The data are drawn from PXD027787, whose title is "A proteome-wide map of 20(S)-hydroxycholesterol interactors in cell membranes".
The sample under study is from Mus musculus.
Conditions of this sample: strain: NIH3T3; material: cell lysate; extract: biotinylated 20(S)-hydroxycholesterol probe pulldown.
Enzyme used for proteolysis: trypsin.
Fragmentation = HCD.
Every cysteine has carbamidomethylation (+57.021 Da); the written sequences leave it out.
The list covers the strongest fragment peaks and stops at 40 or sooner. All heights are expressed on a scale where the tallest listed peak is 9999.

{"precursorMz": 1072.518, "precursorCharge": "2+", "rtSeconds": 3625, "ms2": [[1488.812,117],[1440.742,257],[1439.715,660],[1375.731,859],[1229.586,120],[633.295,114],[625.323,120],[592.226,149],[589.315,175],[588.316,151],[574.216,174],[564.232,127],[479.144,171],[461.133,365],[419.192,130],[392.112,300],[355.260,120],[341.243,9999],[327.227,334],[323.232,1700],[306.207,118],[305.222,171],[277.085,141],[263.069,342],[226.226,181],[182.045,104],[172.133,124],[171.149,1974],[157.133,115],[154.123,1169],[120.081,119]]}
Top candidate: DM(+15.99)ESLLPLMNM(+15.99)VIYSIDK (50%); alternatively DM(+15.99)ESLLPLM(+15.99)NMVIYSIDK (40%)
Protein match: PAT complex subunit CCDC47 (Ccdc47, Q9D024); Organism: Mus musculus
Explained peaks for the first candidate:
- 263.069: b2
- 392.112: b3
- 461.133: b4-18
- 479.144: b4
- 564.232: a5
- 574.216: b5-18
- 592.226: b5
- 625.323: y5
- 1229.586: y10
- 1375.731: y12-64
- 1439.715: y12
- 1488.812: y13-64